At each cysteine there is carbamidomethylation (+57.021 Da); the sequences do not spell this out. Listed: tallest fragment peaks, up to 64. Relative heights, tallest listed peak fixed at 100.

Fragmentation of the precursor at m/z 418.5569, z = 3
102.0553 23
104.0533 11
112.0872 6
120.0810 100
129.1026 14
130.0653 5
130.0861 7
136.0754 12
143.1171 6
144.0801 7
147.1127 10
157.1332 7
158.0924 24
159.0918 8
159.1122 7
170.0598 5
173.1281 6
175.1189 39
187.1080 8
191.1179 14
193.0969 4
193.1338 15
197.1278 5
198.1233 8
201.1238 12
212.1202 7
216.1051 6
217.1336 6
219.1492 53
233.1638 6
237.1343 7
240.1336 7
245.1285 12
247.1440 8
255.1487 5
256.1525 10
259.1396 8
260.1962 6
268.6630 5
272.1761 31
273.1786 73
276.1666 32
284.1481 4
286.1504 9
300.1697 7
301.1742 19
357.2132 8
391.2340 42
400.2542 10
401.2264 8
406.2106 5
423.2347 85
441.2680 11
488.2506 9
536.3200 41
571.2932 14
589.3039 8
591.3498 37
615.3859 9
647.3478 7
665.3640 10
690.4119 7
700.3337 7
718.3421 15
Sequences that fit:
#1 KLDMTELFTR (0.99)
Modified residues: none; Calculated mass: 1252.6486 Da; Mass error: +0.2 ppm; Explained intensity: 46%; Bonds covered: 7 of 9; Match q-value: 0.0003; Protein: MYND-type domain-containing protein (PSYICH_LOCUS2665, A0A9P0CNN4); Location: 250-259; Measured neutral mass: 1252.649 Da; Order not shown by the fragments: K1-D3
Peaks accounted for:
ion	m/z
E immonium	102.0553
M immonium	104.0533
R-NH3 immonium	112.0872
F immonium	120.0810
y_1-NH3	158.0924
y_1	175.1189
y_3²⁺	212.1202
y_2-NH3	259.1396
y_4²⁺	268.6630
y_2	276.1666
b_5-H2O²⁺	286.1504
b_3	357.2132
y_3-NH3	406.2106
y_3	423.2347
b_4	488.2506
y_4	536.3200
b_5-H2O	571.2932
b_5	589.3039
y_5-H2O	647.3478
y_5	665.3640
b_6-H2O	700.3337
b_6	718.3421

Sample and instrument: Derived from Psylliodes chrysocephalus. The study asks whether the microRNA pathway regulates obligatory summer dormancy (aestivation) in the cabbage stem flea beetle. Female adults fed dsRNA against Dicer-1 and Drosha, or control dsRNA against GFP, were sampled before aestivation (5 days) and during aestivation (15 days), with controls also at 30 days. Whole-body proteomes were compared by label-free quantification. The sample: material: whole body, adult females (pool of 4). Digestion was done with trypsin. Mass spectrometer Q Exactive, fragmentation HCD.